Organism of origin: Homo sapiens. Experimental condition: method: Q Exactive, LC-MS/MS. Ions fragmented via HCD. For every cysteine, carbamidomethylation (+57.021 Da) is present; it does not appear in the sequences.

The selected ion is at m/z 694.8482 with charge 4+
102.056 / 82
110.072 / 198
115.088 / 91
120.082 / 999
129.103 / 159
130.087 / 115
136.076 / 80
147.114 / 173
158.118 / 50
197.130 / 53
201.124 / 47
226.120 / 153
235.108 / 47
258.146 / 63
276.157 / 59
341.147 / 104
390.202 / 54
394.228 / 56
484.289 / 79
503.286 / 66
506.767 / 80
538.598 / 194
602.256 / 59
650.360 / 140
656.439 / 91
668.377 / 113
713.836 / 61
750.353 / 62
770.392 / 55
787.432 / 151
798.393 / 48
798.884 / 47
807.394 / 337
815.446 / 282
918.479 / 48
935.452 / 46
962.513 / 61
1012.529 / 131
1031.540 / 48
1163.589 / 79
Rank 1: VLRDPSFFSNPQDFNPQHFLNEK (firm)
Modified residues: none
Formula: C127H182N34O37
Cleavages seen: 11 of 22
Taxon: Homo sapiens
Order taken from the database: V1-D4, P5-S6, S9-N10, P11-N15, P16-H18
Peak labels: immonium F (120.082), y13 2+ (807.394), b7 (815.446), immonium H (110.072), y13 3+ (538.598), y1 (147.114), y1-H2O (129.103), int(PQ) (226.120), y5 (650.360), y8 (1012.529), y1-NH3 (130.087), b6 (668.377), int(PQD) (341.147), immonium E (102.056), y8 2+ (506.767), b10 (1163.589), b4 (484.289), y4 (503.286), y2-H2O (258.146), y12-NH3 2+ (750.353), b8 (962.513), int(PQDFN) (602.256), y2 (276.157), y6-NH3 (770.392), y3 (390.202), y13-H2O 2+ (798.393), b9-H2O (1031.540), int(SF) (235.108), y13-NH3 2+ (798.884)